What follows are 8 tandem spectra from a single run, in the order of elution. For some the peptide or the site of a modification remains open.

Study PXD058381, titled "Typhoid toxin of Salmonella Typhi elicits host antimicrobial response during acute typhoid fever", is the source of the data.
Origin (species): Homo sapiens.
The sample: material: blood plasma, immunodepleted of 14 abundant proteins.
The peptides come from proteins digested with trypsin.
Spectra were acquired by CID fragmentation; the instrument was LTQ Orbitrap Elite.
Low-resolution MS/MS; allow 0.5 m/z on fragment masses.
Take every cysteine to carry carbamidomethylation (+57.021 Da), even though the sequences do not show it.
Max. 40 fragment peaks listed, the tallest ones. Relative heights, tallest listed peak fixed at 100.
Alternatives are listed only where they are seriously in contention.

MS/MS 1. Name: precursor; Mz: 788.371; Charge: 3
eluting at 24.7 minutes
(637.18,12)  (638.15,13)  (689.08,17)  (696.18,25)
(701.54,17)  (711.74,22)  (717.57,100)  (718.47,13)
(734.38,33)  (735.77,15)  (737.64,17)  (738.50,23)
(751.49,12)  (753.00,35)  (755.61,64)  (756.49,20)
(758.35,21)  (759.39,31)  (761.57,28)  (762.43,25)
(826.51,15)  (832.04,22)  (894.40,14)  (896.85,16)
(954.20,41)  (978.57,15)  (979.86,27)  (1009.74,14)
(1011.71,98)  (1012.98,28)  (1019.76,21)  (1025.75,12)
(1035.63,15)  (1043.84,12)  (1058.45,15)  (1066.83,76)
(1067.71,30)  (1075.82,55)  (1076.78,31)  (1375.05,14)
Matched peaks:
ion	m/z
y11²⁺	637.18
y14²⁺ +EFI	832.04
y15²⁺ +E	896.85
y16²⁺ +D	954.20
y17²⁺ +D	1011.71
y18²⁺ +K	1075.82
y18³⁺	717.57
y19³⁺ +N	755.61
b18²⁺	1066.83
Candidate peptides:
  VNKDDEEFIESNKM[+15.9949]HAIN[+0.9840]GR - 70%
  VNKDDEEFIESN[+0.9840]KM[+15.9949]HAINGR - 10%
  something else - 20%

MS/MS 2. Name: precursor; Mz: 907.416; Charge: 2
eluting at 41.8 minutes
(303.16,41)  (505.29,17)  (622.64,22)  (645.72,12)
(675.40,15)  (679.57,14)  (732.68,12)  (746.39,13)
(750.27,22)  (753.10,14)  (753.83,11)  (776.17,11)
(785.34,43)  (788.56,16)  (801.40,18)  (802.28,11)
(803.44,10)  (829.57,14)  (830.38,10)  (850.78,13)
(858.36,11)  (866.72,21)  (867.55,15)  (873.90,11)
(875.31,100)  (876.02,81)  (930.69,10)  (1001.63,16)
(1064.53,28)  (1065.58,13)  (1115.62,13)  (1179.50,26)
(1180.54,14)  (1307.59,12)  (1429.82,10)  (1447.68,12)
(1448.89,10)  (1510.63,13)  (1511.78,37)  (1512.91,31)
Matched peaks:
ion	m/z
y2 +QR	303.16
y4 +SD	505.29
y6 +GI	675.40
y7 +A	746.39
y10 +GNM[+15.9949]	1064.53
y11 +N[+0.9840]	1179.50
y12 +K	1307.59
y14²⁺ +FD	785.34
b6	750.27
b14	1511.78
y10 iso1	1065.58
y11 iso1	1180.54
b14 iso1	1512.91
Candidate peptides:
  MLFDKN[+0.9840]GNM[+15.9949]AGISDQR - 98%
Molecular formula: C74H120N22O27S2
Calculated monoisotopic mass: 1812.8135 Da
From protein: Heparin cofactor 2 (SERPIND1, P05546)
Organism: Homo sapiens

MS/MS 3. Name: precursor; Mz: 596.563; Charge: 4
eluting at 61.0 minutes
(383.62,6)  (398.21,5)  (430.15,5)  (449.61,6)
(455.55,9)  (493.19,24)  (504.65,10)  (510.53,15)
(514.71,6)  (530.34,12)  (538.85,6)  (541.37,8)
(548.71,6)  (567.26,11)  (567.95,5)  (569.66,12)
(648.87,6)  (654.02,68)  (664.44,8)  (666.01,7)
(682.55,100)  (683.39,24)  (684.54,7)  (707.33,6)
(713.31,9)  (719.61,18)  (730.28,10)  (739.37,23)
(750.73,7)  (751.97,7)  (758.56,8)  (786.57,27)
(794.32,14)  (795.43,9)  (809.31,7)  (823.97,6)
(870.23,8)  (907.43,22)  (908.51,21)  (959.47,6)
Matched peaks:
ion	m/z
y10²⁺	541.37
y12²⁺ +PQ	654.02
y13²⁺ +G	682.55
y13³⁺	455.55
y14²⁺ +L	739.37
y14³⁺	493.19
y16²⁺ +GI	823.97
b7	794.32
b8 +I	907.43
b16²⁺	870.23
y15-H2O²⁺	786.57
Candidate peptides:
  [+27.9949]-AEEEHLGILGPQLHADVGDKVK - 30%
  something else - 70%

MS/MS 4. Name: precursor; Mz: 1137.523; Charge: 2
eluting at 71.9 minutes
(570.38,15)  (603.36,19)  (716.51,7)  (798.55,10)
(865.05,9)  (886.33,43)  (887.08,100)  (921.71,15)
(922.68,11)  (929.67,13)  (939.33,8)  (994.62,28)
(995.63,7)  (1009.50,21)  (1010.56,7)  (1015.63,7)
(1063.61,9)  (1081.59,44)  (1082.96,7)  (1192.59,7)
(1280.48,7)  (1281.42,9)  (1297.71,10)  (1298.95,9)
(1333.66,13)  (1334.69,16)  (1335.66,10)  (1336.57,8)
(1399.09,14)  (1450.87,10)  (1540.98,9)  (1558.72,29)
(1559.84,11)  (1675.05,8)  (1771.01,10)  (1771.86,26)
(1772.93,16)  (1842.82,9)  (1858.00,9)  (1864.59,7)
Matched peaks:
ion	m/z
y5	570.38
y7 +ID	798.55
y9 +PV	994.62
y10 +S	1081.59
y12 +SE	1297.71
y14 +CT	1558.72
y16²⁺ +GI	865.05
y17 +E	1858.00
y17²⁺	929.67
b6	603.36
b7 +I	716.51
b12	1280.48
b17²⁺	921.71
y10-H2O	1063.61
y11-H2O	1192.59
y9 iso1	995.63
y14 iso1	1559.84
Candidate peptides:
  [+27.9949]-MSAVEGICTSESPVIDHQGTK - 80%
  something else - 20%

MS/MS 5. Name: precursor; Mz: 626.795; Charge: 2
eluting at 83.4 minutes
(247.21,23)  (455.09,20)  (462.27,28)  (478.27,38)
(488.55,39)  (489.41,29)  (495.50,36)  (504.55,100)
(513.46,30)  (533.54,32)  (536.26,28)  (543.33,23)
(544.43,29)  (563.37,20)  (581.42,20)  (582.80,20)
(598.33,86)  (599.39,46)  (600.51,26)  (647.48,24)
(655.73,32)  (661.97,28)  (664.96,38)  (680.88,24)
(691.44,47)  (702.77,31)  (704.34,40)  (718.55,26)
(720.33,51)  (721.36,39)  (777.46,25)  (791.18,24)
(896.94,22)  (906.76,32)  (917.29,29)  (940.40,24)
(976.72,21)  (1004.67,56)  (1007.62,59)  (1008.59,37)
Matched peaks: -
Candidate peptides: unidentified

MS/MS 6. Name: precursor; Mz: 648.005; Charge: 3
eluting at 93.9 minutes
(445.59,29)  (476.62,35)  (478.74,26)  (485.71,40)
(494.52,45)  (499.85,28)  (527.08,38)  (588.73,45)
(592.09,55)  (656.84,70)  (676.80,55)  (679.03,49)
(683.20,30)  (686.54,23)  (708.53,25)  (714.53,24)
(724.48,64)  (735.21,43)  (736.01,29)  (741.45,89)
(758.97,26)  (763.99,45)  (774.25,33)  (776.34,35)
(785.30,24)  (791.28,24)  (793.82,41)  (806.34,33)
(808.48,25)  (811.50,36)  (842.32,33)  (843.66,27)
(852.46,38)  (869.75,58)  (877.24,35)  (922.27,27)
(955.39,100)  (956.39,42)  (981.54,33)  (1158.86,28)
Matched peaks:
ion	m/z
y8²⁺	445.59
y9²⁺ +P	494.52
y13²⁺	714.53
b7	842.32
b8 +L	955.39
b9²⁺ +P	527.08
b14²⁺	793.82
b8 iso1	956.39
Candidate peptides:
  [+27.9949]-TCPKPDDLPFSTVVPLK - 40%
  something else - 60%

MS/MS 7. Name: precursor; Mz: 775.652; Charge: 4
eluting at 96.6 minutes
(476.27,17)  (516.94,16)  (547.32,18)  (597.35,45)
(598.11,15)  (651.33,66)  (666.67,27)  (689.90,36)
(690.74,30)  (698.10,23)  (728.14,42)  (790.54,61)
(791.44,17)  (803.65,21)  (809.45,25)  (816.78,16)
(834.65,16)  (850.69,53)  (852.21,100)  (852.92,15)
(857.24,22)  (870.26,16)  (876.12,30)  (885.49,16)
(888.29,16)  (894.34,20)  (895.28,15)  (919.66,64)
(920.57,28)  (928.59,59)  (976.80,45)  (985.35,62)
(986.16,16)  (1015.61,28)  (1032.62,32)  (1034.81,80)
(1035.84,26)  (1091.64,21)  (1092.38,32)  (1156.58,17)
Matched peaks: -
Candidate peptides: no confident match

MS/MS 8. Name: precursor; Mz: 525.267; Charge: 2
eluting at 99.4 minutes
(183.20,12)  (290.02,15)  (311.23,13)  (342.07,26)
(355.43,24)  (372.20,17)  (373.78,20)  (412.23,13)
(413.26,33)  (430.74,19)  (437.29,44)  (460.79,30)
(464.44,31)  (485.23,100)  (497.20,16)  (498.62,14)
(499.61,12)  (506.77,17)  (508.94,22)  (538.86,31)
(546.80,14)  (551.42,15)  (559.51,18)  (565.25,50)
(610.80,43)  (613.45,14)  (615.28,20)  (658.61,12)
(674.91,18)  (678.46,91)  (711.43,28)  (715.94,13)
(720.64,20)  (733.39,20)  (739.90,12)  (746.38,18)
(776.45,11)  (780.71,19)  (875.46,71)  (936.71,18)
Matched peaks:
ion	m/z
y3 +DFR	437.29
y4 +Q	565.25
y5 +L	678.46
b3 +[+27.9949]-ETL	372.20
b4 +L	485.23
b5 +Q	613.45
b7 +DF	875.46
b6-NH3	711.43
Candidate peptides:
  [+27.9949]-ETLLQDFR - 75%
  ET[+27.9949]LLQDFR - 15%
From protein: Protein AMBP (AMBP, P02760)
Organism: Homo sapiens